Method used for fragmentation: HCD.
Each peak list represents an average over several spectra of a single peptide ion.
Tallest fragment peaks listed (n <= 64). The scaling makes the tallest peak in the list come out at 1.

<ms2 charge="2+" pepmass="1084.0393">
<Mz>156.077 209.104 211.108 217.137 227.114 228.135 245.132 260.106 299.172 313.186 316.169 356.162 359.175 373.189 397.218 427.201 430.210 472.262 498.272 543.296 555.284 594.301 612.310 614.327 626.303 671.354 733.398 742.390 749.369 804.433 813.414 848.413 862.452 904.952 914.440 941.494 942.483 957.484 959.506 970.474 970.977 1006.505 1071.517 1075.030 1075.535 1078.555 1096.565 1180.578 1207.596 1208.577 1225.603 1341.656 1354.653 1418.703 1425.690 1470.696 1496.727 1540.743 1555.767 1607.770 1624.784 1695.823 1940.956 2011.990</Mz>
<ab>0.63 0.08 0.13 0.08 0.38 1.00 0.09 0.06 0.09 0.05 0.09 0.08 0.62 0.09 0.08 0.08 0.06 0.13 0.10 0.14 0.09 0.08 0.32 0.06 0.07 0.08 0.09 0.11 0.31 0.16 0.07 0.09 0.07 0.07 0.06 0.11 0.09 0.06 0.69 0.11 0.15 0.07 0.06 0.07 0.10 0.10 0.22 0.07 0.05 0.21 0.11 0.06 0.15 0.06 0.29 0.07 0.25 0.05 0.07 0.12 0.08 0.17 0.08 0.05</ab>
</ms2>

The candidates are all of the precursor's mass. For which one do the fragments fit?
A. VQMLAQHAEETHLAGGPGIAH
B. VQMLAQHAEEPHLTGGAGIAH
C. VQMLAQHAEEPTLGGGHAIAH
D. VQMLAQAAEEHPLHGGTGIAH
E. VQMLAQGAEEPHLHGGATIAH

D: VQMLAQAAEEHPLHGGTGIAH. The b and y ion matches total 19 for A, 19 for B, 18 for C, 35 for D and 19 for E.

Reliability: 0.99
Annotated peaks: b2 228.135; y10 959.506; y1 156.077; b3 359.175; y2 227.114; y7 612.310; y8 749.369; y14 1425.690; y15 1496.727; y11 1096.565; b11 1208.577; y17 1695.823; b19(2+) 970.977; y13 1354.653; b5 543.296; b4 472.262; b2-17 211.108; y16-17 1607.770; y19(2+) 970.474; b7 742.390; y10-18 941.494; y12 1225.603; p-17(2+) 1075.535; y11-18 1078.555; y5 498.272; y6 555.284; internal ML 245.132; internal QML 373.189; b9 942.483; internal MLA 316.169; y17(2+) 848.413; y4 397.218; y2-18 209.104; internal ML-28 217.137; b19 1940.956; b6 671.354; y7-18 594.301; y16 1624.784; y18(2+) 904.952; b20(2+) 1006.505; b14 1555.767; a11 1180.578; p-18(2+) 1075.030; y9 862.452; b18(2+) 914.440; b10 1071.517; b13 1418.703; internal QM 260.106; b20 2011.990; internal LAQ 313.186; y12-18 1207.596